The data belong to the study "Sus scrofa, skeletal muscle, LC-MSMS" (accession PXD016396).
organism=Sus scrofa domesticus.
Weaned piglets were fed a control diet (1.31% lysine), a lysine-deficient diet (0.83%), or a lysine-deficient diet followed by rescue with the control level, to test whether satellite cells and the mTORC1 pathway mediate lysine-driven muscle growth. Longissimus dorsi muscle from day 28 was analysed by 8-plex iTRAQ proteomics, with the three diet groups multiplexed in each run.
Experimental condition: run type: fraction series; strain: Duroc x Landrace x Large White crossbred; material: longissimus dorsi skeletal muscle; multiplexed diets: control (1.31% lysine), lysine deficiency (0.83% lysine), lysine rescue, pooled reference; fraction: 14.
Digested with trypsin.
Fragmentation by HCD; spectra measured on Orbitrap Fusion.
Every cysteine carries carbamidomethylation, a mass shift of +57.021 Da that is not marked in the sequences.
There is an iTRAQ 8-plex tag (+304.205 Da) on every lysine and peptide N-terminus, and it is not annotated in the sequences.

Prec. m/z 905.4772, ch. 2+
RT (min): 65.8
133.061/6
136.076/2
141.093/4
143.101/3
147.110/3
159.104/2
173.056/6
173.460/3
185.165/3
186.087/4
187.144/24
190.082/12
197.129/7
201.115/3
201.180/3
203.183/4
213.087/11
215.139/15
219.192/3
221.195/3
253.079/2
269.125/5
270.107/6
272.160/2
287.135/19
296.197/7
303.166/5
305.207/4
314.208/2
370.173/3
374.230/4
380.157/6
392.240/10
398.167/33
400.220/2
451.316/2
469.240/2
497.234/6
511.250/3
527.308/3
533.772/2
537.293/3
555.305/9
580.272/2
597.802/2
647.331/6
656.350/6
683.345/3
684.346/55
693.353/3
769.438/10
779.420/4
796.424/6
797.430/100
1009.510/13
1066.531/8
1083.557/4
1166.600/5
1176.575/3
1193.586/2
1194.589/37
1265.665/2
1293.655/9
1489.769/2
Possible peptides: {"SYELPDGQVITIGN": 0.99}
Mods: only the fixed ones
Molecular formula: C73[13C]7H128N19[15N]O27
Theoretical neutral mass: 1808.9463 Da
Explained intensity: 78%
Cleavages seen: 11 of 13
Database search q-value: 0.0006
Precursor neutral mass: 1808.940 Da
Specificity: one end was not made by the enzyme
Peak labels:
133.061,y1
136.076,imm(Y)
173.056,y2-NH3
186.087,internal GQ
187.144,internal IT-CO
190.082,y2
197.129,internal IT-H2O
213.087,internal PD
215.139,internal IT
270.107,internal PDG
272.160,internal TIG
296.197,internal VIT-H2O
303.166,y3
314.208,internal VIT
392.240,b1
398.167,internal PDGQ
497.234,internal PDGQV
527.308,a2
537.293,b2-H2O
555.305,b2
656.350,a3
684.346,b3
769.438,a4
779.420,b4-H2O
797.430,b4
1009.510,b6
1066.531,b7
1166.600,a8
1176.575,b8-H2O
1194.589,b8
1265.665,a9
1293.655,b9
1489.769,b11-H2O